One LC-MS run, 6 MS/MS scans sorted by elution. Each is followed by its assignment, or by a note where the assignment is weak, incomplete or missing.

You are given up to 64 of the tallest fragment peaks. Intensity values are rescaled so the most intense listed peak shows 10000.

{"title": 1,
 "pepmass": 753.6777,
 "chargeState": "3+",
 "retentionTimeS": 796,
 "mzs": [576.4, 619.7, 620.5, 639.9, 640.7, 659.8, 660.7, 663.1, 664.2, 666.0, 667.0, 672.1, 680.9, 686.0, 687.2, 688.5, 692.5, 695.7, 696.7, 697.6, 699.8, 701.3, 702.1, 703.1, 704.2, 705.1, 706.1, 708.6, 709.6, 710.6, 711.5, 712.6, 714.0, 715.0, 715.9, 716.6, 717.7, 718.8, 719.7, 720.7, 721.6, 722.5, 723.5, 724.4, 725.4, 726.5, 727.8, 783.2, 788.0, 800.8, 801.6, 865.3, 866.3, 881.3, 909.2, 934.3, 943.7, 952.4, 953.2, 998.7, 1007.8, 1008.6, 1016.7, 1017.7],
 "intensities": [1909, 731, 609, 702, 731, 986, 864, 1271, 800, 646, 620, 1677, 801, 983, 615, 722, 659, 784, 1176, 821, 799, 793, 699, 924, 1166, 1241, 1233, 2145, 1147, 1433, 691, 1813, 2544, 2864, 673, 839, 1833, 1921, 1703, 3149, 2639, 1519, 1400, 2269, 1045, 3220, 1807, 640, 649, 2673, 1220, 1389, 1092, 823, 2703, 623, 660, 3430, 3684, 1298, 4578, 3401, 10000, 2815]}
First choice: VQQSSESSTSSPSQ[Deamidated]HEATPGAR (0.90)
Peak annotations: 1016.7 y20^2+, 1007.8 b20^2+, 952.4 y19^2+, 720.7 y21^3+, 909.2 y18^2+, 800.8 y16^2+, 714.0 y14^2+, 576.4 y11^2+, 701.3 y7, 934.3 b9

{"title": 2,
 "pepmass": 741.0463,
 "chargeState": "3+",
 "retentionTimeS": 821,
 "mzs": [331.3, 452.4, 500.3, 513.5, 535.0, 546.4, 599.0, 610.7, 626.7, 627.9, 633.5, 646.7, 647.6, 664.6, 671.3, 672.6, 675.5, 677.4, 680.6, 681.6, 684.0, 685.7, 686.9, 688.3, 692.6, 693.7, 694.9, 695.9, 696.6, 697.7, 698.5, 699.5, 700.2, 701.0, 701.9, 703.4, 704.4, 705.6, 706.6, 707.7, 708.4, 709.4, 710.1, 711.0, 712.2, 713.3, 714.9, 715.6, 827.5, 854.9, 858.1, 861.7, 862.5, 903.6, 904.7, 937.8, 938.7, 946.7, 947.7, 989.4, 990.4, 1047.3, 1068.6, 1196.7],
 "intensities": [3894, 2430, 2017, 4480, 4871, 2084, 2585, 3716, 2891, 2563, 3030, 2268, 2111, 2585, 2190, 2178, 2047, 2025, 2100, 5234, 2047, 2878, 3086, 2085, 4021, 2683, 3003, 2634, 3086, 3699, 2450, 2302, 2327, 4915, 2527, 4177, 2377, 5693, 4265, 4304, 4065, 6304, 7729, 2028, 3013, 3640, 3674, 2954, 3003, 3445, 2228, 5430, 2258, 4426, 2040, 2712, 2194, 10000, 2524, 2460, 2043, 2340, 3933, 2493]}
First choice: KNQKPSQVN[Deamidated]GAPGSPTEPAGQK (0.45); else KN[Deamidated]QKPSQVNGAPGSPTEPAGQK (0.20); else something else (0.35)
Peak annotations for the first candidate: 861.7 b17^2+, 535.0 y11^2+, 513.5 b9^2+, 1068.6 y11, 827.5 y8, 599.0 y13^2+, 1196.7 y13, 1047.3 y21^2+, 500.3 y5

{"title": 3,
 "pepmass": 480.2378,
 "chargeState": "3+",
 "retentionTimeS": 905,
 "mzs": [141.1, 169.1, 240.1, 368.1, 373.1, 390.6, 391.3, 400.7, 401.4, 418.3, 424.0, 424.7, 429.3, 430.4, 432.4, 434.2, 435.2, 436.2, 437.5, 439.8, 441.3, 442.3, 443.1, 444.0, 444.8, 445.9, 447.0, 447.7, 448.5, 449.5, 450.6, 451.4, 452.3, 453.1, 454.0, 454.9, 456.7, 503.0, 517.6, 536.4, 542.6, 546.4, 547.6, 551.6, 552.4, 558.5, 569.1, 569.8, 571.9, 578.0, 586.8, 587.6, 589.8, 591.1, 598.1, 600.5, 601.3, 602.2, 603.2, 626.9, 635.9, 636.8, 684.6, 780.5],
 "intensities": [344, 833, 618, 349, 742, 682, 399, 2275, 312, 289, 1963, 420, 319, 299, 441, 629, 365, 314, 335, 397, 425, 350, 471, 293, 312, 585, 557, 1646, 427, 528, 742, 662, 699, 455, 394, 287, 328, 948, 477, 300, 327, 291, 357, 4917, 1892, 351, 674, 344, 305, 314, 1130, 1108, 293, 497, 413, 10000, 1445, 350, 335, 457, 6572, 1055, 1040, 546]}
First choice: APAPPPKPET[Phospho]PEK (0.90)
Peak annotations: 600.5 y10^2+, 635.9 y11^2+, 551.6 y9^2+ or y10-H3PO4^2+, 400.7 y10^3+, 447.7 p-H3PO4^3+, 586.8 y11-H3PO4^2+, 684.6 y12^2+, 503.0 y9-H3PO4^2+ or y8^2+, 169.1 b2, 373.1 y3, 434.2 b5, 240.1 b3, 141.1 a2

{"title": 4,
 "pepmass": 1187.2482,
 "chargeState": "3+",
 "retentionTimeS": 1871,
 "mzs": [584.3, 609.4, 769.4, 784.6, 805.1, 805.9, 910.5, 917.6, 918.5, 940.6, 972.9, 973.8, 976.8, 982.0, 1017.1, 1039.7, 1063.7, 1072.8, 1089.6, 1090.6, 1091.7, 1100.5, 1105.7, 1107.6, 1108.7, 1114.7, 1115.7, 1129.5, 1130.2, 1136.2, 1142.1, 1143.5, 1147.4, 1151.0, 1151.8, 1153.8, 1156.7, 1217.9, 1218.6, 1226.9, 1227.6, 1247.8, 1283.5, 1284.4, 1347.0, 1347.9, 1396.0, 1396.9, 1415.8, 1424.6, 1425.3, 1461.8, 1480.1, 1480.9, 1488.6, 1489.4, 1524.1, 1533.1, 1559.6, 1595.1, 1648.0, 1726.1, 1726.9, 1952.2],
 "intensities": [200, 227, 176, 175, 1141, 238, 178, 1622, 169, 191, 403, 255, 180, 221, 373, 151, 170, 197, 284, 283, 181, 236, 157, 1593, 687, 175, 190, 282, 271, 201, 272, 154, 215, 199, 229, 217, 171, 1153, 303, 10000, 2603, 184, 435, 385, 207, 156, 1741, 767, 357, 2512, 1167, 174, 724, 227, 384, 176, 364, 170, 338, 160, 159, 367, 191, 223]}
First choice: DLAAAAAQGPQLPPPQAQPQPSGTGGGVSGQ[Deamidated]DRYDR (0.80); else DLAAAAAQGPQLPPPQAQ[Deamidated]PQPSGTGGGVSGQDRYDR (0.05); else something else (0.15)
Peak annotations for the first candidate: 1226.9 y24^2+, 1424.6 y28^2+, 1396.0 y27^2+, 917.6 y18^2+, 1107.6 b12, 1217.9 y24-H2O^2+, 805.1 y16^2+, 1108.7 b12 M+1, 972.9 y19-H2O^2+, 1488.6 y29^2+, 1726.1 b18, 1415.8 y28-H2O^2+, 1089.6 b12-H2O, 1130.2 y22^2+, 609.4 y4, 982.0 y19^2+, 1726.9 b18 M+1

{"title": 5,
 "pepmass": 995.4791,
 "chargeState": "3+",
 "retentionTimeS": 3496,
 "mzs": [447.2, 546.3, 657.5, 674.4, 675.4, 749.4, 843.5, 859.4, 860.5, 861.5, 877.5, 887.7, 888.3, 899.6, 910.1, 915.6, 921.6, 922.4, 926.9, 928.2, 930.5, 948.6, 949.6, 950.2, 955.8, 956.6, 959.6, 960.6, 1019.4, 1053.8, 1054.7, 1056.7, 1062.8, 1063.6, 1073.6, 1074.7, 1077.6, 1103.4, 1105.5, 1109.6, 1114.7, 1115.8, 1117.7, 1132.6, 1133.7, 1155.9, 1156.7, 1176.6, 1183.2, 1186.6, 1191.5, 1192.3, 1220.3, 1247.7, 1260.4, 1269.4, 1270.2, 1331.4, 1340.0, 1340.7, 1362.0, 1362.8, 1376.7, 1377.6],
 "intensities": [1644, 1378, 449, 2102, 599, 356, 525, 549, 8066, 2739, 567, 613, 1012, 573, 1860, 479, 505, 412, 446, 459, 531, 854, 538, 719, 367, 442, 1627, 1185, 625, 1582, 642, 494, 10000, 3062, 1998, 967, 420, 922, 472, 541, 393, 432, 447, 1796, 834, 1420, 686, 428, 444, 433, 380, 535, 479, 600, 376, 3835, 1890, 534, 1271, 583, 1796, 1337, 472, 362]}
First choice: GFTPAQFQAALDEYEELNVWQVNASR at M+1 (0.85); else something else (0.15)
Peak annotations: 1062.8 b19^2+, 860.5 y7, 1269.4 b22^2+, 861.5 y7 M+1, 674.4 y6, 1073.6 y9, 1132.6 b11, 1362.0 b24^2+, 447.2 y4, 959.6 y8, 1053.8 b19-H2O^2+ or y18^2+, 1155.9 b20^2+, 546.3 y5, 1340.0 y23^2+, 960.6 y8 M+1, 1074.7 y9 M+1, 948.6 b9, 1133.7 b11 M+1, 1247.7 b12, 675.4 y6 M+1, 899.6 b16^2+, 877.5 b8, 949.6 b9 M+1, 930.5 b9-H2O, 843.5 y7-NH3, 1376.7 b13, 1186.6 y10, 1114.7 b11-H2O, 1191.5 y20^2+, 1377.6 b13 M+1, 749.4 b7

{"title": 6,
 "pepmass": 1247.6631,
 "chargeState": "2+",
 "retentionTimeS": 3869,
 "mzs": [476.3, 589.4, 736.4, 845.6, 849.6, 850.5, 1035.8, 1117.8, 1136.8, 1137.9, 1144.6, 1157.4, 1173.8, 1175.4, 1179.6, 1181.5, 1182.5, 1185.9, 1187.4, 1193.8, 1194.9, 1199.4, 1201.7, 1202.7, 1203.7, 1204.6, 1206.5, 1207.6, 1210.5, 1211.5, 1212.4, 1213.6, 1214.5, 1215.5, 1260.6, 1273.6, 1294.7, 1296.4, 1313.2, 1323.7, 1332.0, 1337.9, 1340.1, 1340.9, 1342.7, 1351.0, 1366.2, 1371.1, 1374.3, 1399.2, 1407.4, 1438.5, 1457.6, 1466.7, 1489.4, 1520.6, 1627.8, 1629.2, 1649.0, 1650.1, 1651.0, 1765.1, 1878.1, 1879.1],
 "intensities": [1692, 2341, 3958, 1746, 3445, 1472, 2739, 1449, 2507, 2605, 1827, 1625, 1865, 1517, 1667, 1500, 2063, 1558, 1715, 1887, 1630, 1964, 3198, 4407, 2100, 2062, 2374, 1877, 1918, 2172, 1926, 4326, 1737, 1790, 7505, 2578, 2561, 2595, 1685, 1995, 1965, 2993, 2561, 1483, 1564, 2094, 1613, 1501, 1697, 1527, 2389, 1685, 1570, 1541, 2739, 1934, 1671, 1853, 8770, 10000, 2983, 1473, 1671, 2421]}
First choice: LINQFNDPSNLTTWLFLLSTR at M+1 (0.65); else LINQFNDPSN[Deamidated]LTTWLFLLSTR (0.20); else something else (0.15)
Peak annotations for the first candidate: 1650.1 y14 M+1, 1649.0 y14, 736.4 y6, 849.6 y7, 1035.8 y8, 1136.8 y9, 589.4 y5, 1351.0 y11, 845.6 b7, 476.3 y4, 1627.8 b14-NH3, 1878.1 y16, 850.5 y7 M+1

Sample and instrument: The specimen is from Homo sapiens. The study identifies endogenously SUMO2/3-modified proteins in HEK293 cells with tetracycline-induced BirA*-glucocorticoid receptor expression. Cells were treated with dexamethasone or ethanol vehicle, combined with heat shock (43 °C) or normal temperature (37 °C), in two biological replicates, and a normal IgG immunoprecipitation served as control. The sample: strain: HEK293 Flp-In T-REx; material: cells; genotype: tetracycline-inducible BirA*-glucocorticoid receptor (wild type GR); treatment: vehicle (ethanol); time: 2 h; temperature: heat shock 43 °C; extract: SUMO2/3 immunoprecipitation. The peptides result from digestion with trypsin. Instrument and fragmentation method: LTQ Orbitrap Elite, CID. Fragment tolerance: 0.5 m/z.